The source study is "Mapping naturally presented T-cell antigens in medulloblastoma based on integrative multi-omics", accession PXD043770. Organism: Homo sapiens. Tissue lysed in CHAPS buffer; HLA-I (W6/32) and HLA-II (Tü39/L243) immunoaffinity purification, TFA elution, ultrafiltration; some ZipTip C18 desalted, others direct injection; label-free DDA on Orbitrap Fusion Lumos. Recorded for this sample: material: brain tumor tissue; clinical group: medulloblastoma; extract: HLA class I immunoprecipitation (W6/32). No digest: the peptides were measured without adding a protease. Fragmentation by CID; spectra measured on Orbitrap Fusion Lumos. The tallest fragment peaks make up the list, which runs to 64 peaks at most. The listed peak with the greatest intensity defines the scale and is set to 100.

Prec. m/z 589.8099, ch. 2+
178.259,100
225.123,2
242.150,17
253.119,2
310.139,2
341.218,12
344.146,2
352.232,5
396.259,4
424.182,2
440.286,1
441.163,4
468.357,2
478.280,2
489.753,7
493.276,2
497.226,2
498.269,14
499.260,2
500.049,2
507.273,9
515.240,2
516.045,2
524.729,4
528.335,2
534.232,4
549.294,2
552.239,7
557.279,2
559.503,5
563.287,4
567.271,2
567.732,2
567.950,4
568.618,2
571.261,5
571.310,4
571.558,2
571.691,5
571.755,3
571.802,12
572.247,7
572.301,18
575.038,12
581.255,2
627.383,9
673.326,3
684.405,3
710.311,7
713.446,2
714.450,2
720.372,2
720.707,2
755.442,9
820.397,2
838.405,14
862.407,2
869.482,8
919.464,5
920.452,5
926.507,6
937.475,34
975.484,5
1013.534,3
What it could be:
1) LQVKGTGANGSF (prob. 99%)
Modifications: none
Molecular formula: C51H83N15O17
Calculated monoisotopic mass: 1177.6091 Da
Error: -3.3 ppm
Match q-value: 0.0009
Source protein: Histone H1.10 (H1-10, Q92522)
Location: 103-114
Organism: Homo sapiens
Residues whose order the peaks leave open: L1-Q2, G5-T6
Assignments:
178.259,100 <?>
225.123,2 <b2-NH3>
242.150,17 <b2>
253.119,2 <y2>
310.139,2 <y3>
341.218,12 <b3>
344.146,2 <?>
352.232,5 <?>
396.259,4 <?>
424.182,2 <y4>
440.286,1 <?>
441.163,4 <?>
468.357,2 <?>
478.280,2 <?>
489.753,7 <?>
493.276,2 <?>
497.226,2 <?>
498.269,14 <b11-H2O++>
499.260,2 <?>
500.049,2 <?>
507.273,9 <b11++>
515.240,2 <?>
516.045,2 <?>
524.729,4 <?>
528.335,2 <?>
534.232,4 <y6-H2O>
549.294,2 <?>
552.239,7 <y6>
557.279,2 <?>
559.503,5 <?>
563.287,4 <?>
567.271,2 <?>
567.732,2 <?>
567.950,4 <?>
568.618,2 <?>
571.261,5 <?>
571.310,4 <?>
571.558,2 <?>
571.691,5 <?>
571.755,3 <?>
571.802,12 <?>
572.247,7 <?>
572.301,18 <?>
575.038,12 <?>
581.255,2 <?>
627.383,9 <b6>
673.326,3 <?>
684.405,3 <b7>
710.311,7 <y8>
713.446,2 <?>
714.450,2 <?>
720.372,2 <?>
720.707,2 <?>
755.442,9 <b8>
820.397,2 <y9-H2O>
838.405,14 <y9>
862.407,2 <?>
869.482,8 <b9>
919.464,5 <y10-H2O>
920.452,5 <y10-NH3>
926.507,6 <b10>
937.475,34 <y10>
975.484,5 <?>
1013.534,3 <b11>